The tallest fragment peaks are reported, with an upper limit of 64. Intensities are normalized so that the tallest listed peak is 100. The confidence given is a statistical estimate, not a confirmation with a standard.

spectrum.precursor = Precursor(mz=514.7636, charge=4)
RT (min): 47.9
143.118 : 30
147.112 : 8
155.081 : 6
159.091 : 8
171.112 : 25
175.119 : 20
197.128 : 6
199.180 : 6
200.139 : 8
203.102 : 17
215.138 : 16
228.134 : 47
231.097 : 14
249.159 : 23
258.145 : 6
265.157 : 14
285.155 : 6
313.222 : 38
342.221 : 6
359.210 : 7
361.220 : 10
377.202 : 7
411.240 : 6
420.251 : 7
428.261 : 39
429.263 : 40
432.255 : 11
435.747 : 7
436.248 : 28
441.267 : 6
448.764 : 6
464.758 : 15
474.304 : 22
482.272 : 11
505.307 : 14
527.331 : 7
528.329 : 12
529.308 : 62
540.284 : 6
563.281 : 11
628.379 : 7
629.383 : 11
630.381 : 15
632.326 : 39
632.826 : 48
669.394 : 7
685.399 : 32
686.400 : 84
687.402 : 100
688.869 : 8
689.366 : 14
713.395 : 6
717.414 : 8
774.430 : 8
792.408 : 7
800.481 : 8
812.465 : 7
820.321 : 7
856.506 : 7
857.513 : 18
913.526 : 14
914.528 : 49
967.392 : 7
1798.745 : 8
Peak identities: 147.112: y1 +K | 377.202: y3 +TE | 563.281: y4 +W | 792.408: y13^2+ | 231.097: b2 +TE | 258.145: y2-H2O | 203.102: a2 | 159.091: immonium W
Assignment: TELESLKHQQDALWTEK
Posterior probability: 90%
Not ruled out: none in contention
Calculated monoisotopic mass: 2055.0273 Da; Explained intensity: 7%; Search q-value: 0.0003; Observed mass: 2055.025 Da

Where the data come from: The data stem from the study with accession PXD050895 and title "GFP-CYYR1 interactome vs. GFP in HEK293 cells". The sample under study is from Homo sapiens. The study asks which proteins interact with the previously uncharacterised protein CYYR1. HEK293 cells were transfected with GFP-CYYR1 or GFP alone, and lysates were purified on GFP-Trap resin and compared by label-free quantitative proteomics, with five biological replicates per condition. Experimental condition: strain: HEK293; material: cell lysate; extract: GFP-Trap affinity pull-down. Digest: trypsin. The measurements used Q Exactive HF-X as the mass spectrometer and HCD for fragmentation.